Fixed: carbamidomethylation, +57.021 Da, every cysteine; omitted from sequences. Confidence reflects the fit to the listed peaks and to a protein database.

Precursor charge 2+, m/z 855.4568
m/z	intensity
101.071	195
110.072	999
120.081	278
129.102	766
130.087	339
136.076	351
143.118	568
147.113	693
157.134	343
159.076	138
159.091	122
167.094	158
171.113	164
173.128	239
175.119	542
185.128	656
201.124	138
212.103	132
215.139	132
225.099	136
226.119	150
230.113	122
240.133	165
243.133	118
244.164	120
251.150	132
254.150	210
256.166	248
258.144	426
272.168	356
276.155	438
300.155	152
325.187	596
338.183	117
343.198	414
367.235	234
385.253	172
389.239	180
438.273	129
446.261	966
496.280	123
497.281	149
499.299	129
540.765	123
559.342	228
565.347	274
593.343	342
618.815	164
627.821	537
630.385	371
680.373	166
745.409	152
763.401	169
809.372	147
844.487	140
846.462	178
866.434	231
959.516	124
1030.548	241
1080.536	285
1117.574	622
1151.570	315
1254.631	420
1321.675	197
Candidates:
1. ALASLHSADVDAIGLEK, 99%
PTMs: none
Molecular formula: C74H124N20O26
Calculated mass: 1708.8996 Da
Mass error: -0.3 ppm
Matched intensity: 79%
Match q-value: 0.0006
Measured neutral mass: 1708.899 Da
Fragment assignments: Imm-H (110.072), y1-H2O (129.102), y1-NH3 (130.087), IG-CO internal (143.118), y1 (147.113), a2 (157.134), AS internal (159.076), IG internal (171.113), SL-CO internal (173.128), b2 (185.128), SL internal (201.124), LE-CO internal (215.139), HS internal (225.099), LE internal (243.133), LH internal (251.150), b3 (256.166), y2-H2O (258.144), y2 (276.155), DAI internal (300.155), b4-H2O (325.187), SLH internal (338.183), b4 (343.198), y3 (389.239), b5-H2O (438.273), y4 (446.261), b11(2+) (540.765), y5 (559.342), a6 (565.347), b6 (593.343), y12-H2O(2+) (618.815), y12(2+) (627.821), y6 (630.385), b7 (680.373), y7 (745.409), y15(2+) (763.401), y8 (844.487), p-H2O(2+) (846.462), b9 (866.434), y9 (959.516), y10 (1030.548), b11 (1080.536), y11 (1117.574), b12 (1151.570), y12 (1254.631), b14 (1321.675)

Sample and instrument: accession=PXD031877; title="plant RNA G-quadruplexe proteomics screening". The analysed material came from Arabidopsis thaliana. Sample conditions: material: 7-day-old seedling lysate. Protein digestion was performed with trypsin. Acquired on Q Exactive HF-X.